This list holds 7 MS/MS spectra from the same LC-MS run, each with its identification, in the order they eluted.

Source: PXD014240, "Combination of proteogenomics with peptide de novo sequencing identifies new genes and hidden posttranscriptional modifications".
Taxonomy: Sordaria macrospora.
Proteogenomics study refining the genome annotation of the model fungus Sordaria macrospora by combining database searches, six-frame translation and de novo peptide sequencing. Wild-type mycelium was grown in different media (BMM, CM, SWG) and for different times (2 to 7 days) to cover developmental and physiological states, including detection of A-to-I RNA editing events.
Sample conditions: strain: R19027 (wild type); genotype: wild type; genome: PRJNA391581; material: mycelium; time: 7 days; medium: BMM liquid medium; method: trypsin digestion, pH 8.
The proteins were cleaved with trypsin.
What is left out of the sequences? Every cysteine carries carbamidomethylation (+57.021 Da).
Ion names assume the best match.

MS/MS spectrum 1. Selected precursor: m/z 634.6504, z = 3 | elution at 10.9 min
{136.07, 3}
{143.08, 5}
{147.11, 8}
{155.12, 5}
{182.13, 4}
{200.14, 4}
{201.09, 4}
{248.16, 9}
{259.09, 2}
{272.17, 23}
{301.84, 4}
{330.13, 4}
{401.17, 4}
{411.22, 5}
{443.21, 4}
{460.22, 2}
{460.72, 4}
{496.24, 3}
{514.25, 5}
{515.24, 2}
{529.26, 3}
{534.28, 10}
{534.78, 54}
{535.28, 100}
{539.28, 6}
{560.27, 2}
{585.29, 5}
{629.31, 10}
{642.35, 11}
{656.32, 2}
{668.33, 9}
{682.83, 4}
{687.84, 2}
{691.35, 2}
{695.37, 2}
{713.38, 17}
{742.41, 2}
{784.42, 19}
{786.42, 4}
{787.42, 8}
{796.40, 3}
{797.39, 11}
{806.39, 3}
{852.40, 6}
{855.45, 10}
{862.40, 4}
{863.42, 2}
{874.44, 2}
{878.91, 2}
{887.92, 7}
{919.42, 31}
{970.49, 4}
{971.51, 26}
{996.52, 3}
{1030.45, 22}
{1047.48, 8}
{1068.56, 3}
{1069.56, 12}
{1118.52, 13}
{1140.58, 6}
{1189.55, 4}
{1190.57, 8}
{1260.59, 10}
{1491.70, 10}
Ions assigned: y1 +K = 147.11; y2 +T = 248.16; y3 +Y = 411.22; y4 +Q = 539.28; y5 +E = 668.33; y7 +GH = 862.40; y8 +G = 919.42; y8^2 = 460.22; y9 +Q = 1047.48; y10 +A = 1118.52; y11 +A = 1189.55; y12 +A = 1260.59; b2 +KA = 200.14; b5 +AEE = 529.26; b6 +L = 642.35; b7 +A = 713.38; b8 +A = 784.42; b9 +A = 855.45; b15 = 1491.70; y9-NH3 = 1030.45; y9-H2O^2 = 515.24; y17-NH3^2 = 878.91; b2-H2O = 182.13; b7-H2O = 695.37; internal AEE = 330.13; internal AAEE = 401.17; internal AEEL = 443.21; imm. Y = 136.07
Putative IDs:
1. KAAEELAAAQGGHEQYTK: 0.99
Bond coverage: 13 of 17 | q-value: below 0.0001 | Measured neutral mass: 1900.929 Da

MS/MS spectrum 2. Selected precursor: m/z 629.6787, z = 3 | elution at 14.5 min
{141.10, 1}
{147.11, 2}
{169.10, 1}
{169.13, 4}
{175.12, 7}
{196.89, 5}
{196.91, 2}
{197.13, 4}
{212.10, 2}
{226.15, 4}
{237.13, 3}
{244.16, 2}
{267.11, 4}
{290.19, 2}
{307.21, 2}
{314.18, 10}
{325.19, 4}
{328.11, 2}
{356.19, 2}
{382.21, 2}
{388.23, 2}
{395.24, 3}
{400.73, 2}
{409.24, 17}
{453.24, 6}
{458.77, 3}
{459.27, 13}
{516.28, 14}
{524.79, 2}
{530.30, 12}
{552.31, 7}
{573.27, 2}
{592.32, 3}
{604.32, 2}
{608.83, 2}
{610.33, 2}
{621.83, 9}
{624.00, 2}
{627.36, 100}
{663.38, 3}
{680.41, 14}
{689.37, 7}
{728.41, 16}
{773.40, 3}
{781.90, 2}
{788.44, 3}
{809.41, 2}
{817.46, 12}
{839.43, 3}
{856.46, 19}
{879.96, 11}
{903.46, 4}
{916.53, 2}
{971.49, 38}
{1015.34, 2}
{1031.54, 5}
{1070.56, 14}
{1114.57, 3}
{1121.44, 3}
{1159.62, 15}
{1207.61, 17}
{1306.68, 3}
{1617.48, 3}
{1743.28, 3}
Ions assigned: y1 +R = 175.12; y4 +AAA = 388.23; y5 +A = 459.27; y6 +A = 530.30; y7 +P = 627.36; y7^2 = 314.18; y8 +T = 728.41; y9 +Q = 856.46; y10 +D = 971.49; y11 +V = 1070.56; y12 +H = 1207.61; y12^2 = 604.32; y13 +V = 1306.68; y15^2 +QQ = 781.90; y17^2 +PV = 879.96; b2 +KP = 226.15; b6 = 680.41; b7 +H = 817.46; b7^2 = 409.24; b8 +V = 916.53; b8^2 = 458.77; b9 +D = 1031.54; b9^2 = 516.28; b10 +Q = 1159.62; y7-NH3 = 610.33; y8-NH3^2 = 356.19; y9-NH3 = 839.43; y15-NH3^2 = 773.40; b3-H2O = 307.21; b6-NH3 = 663.38; b7-NH3^2 = 400.73; b11-H2O^2 = 621.83; prec-NH3^3 = 624.00; internal PA-CO = 141.10; internal PA = 169.10; internal PV-CO = 169.13; internal PV = 197.13; internal VH = 237.13; internal PVQ = 325.19; internal PAAAA = 382.21; internal PVQQVH = 689.37
Putative IDs:
1. KPVQQVHVDQTPAAAAAR: 0.99
Bond coverage: 14 of 17 | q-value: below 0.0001 | Measured neutral mass: 1886.014 Da

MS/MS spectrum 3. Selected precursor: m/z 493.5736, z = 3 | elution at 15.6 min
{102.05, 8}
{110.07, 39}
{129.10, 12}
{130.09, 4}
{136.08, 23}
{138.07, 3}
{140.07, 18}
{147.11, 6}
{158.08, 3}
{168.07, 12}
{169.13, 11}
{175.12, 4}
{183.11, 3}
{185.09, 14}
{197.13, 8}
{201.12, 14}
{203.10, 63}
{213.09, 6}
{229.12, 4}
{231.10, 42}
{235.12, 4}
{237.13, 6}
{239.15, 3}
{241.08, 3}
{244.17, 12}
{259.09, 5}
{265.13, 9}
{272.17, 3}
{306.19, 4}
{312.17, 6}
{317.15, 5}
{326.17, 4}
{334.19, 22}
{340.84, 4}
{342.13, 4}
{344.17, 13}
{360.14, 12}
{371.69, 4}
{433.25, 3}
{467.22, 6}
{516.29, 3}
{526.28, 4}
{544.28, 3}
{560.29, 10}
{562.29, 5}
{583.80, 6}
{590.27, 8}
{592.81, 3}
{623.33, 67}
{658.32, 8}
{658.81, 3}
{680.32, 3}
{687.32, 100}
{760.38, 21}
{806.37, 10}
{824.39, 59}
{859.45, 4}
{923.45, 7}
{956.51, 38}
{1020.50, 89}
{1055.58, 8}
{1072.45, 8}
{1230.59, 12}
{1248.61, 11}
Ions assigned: y1 +R = 175.12; y2 +P = 272.17; y5 +GM(ox)N = 590.27; y6 +P = 687.32; y6^2 = 344.17; y7 +H = 824.39; y8 +V = 923.45; y9 +P = 1020.50; y10^2 +V = 560.29; y11 +E = 1248.61; b2 +TE = 231.10; b3 +E = 360.14; y5-CH4SO = 526.28; y6-CH4SO = 623.33; y6-CH4SO^2 = 312.17; y7-CH4SO = 760.38; y8-CH4SO = 859.45; y9-CH4SO = 956.51; y10-CH4SO = 1055.58; y11-H2O = 1230.59; y12-H2O^2 = 680.32; b2-H2O = 213.09; b3-H2O = 342.13; a2 = 203.10; internal VP-CO = 169.13; internal VP = 197.13; internal EV-CO = 201.12; internal EV = 229.12; internal HP = 235.12; internal VH = 237.13; internal EE-H2O = 241.08; internal EE = 259.09; internal EVP = 326.17; internal PVH = 334.19; internal VPVH = 433.25; imm. E = 102.05; imm. H = 110.07
Putative IDs:
1. TEEVPVHPGM(ox)NPR: 0.99
Bond coverage: 9 of 12 | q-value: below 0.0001 | Measured neutral mass: 1477.699 Da

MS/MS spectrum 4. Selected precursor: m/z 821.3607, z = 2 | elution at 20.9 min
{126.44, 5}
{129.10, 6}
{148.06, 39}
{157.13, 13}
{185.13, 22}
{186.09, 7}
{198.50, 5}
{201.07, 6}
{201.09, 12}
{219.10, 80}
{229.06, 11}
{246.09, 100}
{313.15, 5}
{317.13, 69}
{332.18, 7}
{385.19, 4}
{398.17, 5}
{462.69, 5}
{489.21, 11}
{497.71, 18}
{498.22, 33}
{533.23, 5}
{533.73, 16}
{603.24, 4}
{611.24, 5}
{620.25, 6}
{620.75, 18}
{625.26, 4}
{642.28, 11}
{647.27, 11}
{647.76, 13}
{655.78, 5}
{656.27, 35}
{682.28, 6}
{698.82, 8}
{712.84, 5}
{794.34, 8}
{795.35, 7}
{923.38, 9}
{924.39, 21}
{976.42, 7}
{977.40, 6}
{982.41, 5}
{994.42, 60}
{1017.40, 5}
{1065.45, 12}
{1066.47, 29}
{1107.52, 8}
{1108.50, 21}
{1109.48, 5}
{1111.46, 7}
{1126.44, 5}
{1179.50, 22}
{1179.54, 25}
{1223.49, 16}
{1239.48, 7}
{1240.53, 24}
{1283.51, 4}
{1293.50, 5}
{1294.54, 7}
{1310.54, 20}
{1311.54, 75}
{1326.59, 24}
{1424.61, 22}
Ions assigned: y1 +E = 148.06; y2 +A = 219.10; y3 +I = 332.18; y13^2 = 698.82; b2 +MN = 246.09; b3 +A = 317.13; b11^2 = 620.25; b12 +A = 1310.54; b12^2 = 655.78; y2-H2O = 201.09; y9-H2O^2 = 498.22; b2-NH3 = 229.06; b11-H2O^2 = 611.24; b12-NH3 = 1293.50; b12-NH3^2 = 647.27; internal PSQ = 313.15
Putative IDs:
1. MNAPSQSHQEEAIAE: 0.90
Bond coverage: 6 of 14 | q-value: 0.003 | Measured neutral mass: 1640.707 Da

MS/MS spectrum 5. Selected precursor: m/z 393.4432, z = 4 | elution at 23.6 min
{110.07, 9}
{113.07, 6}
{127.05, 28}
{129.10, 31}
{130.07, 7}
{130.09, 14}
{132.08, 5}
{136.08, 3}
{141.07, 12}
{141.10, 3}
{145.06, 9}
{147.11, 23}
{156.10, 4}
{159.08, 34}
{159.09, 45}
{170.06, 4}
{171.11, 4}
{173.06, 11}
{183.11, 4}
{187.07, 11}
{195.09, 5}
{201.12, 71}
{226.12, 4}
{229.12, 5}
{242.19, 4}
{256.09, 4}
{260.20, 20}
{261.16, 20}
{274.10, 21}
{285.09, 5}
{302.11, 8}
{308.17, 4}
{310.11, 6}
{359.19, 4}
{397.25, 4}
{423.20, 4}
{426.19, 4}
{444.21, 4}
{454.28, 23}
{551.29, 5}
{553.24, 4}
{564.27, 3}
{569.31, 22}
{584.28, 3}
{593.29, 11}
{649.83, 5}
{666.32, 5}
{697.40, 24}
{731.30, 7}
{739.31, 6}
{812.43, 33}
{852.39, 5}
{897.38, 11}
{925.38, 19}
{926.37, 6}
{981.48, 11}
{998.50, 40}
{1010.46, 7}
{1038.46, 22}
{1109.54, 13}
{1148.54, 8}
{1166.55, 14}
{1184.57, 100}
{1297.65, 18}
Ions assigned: y9^2 = 564.27; y10 +G = 1184.57; y11 +L = 1297.65; b2 +AS = 159.08; b3 +D = 274.10; b5 +LG = 444.21; y8-H2O = 1010.46; y9-H2O = 1109.54; y10-H2O = 1166.55; b2-H2O = 141.07; b3-H2O = 256.09; b5-H2O = 426.19; imm. Y = 136.08
Putative IDs:
1. ASDLGVNDNVYFTR: 0.90
Bond coverage: 4 of 13 | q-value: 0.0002 | Measured neutral mass: 1569.744 Da

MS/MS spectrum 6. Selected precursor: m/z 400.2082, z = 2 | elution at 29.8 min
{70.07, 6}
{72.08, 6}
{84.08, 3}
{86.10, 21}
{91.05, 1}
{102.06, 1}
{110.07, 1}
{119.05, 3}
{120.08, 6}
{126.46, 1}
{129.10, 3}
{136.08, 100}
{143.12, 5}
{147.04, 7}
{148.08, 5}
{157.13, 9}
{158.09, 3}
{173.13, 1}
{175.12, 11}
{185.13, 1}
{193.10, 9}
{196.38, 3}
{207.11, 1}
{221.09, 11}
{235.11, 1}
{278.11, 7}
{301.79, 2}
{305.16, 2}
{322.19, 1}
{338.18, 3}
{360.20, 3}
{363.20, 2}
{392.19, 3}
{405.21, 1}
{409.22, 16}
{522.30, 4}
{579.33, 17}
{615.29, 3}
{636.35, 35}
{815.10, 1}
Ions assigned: y1 +R = 175.12; y2 +F = 322.19; y3 +S = 409.22; y4 +I = 522.30; y5 +G = 579.33; y6 +G = 636.35; b2 +YG = 221.09; b3 +G = 278.11; y1-NH3 = 158.09; y2-NH3 = 305.16; y3-NH3 = 392.19; a2 = 193.10; internal SF-CO = 207.11; internal SF = 235.11; internal GISF = 405.21; imm. L/I = 86.10; imm. F = 120.08; imm. Y = 136.08
Putative IDs:
1. YGGISFR: 0.99
Bond coverage: 6 of 6 | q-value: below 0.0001 | Measured neutral mass: 798.402 Da

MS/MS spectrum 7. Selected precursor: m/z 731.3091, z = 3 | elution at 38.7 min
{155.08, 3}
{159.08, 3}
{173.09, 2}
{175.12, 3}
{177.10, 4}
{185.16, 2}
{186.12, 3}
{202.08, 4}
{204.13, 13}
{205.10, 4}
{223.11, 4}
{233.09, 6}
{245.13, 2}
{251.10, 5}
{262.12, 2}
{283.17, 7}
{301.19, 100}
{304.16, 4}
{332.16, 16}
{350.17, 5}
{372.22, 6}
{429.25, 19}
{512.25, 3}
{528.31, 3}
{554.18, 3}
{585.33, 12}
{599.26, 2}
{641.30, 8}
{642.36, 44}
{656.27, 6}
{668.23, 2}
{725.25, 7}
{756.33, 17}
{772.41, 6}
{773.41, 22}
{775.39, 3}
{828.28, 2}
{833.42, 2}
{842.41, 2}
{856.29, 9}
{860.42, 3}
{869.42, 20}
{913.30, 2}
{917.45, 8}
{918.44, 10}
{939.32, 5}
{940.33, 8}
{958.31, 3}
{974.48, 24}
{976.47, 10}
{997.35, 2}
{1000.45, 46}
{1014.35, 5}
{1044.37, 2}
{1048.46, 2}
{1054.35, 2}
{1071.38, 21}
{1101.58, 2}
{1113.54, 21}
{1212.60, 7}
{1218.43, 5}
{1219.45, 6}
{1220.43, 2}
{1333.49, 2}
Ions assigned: y2 +GK = 204.13; y3 +P = 301.19; y4 +A = 372.22; y5 +G = 429.25; y6 +V = 528.31; y7 +G = 585.33; y8 +G = 642.36; y9 +M = 773.41; y10 +S = 860.42; y11 +G = 917.45; y12 +G = 974.48; b5 = 554.18; b7 +GG = 668.23; b8 +G = 725.25; b9 +M = 856.29; b11 +TG = 1014.35; b12 +G = 1071.38; b13 +F = 1218.43; y2-H2O = 186.12; y3-H2O = 283.17; y10-H2O = 842.41; b10-H2O = 939.32; internal TG = 159.08; internal GF-CO = 177.10; internal GGS = 202.08; internal GF = 205.10; internal MT = 233.09; internal GGF = 262.12
Putative IDs:
1. GDDEHGGGMTGGFGGSMGGVGAPGK: 0.99
Bond coverage: 17 of 24 | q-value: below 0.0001 | Measured neutral mass: 2190.905 Da